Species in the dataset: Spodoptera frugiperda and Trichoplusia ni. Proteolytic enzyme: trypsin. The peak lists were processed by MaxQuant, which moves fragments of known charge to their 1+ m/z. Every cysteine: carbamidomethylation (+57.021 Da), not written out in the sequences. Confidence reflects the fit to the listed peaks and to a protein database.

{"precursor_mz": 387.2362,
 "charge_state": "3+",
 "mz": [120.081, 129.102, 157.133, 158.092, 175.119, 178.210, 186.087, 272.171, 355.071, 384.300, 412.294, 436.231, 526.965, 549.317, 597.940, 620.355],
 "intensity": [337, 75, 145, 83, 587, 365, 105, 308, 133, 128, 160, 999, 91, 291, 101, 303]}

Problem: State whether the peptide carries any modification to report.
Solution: No modification to report.

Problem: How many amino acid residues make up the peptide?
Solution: A total of 10 residues.

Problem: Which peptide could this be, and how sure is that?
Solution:
1) KLGIQAIFNR | 99%

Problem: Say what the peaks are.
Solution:
120.081	imm. F
158.092	y1-NH3
175.119	y1
384.300	a4
412.294	b4
436.231	y3
549.317	y4
620.355	y5